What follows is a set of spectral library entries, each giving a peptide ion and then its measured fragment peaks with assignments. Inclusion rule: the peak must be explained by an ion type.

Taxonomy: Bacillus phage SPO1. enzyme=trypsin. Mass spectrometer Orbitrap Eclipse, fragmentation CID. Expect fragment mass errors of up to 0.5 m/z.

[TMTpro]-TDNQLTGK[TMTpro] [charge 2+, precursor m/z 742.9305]
1079.28 | 16% [y7]
977.28 | 20% [b6]
964.20 | 63% [y6]
876.11 | 45% [b5]
848.21 | 10% [a5]
763.21 | 24% [b4]
733.81 | 41% [p-H2O^2+]
635.09 | 11% [b3]
610.17 | 10% [y3 iso1]
609.25 | 43% [y3]
520.98 | 100% [b2]
507.98 | 36% [y2]
Confidence: 0.99

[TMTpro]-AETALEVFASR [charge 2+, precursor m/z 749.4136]
1122.23 | 46% [y10]
1018.24 | 42% [b7]
993.24 | 54% [y9]
919.26 | 97% [b6]
821.11 | 45% [y7]
790.14 | 40% [b5]
740.28 | 100% [p-H2O^2+]
677.09 | 100% [b4]
579.06 | 77% [y5]
505.12 | 36% [b2]
376.12 | 36% [b1]
Confidence: 0.99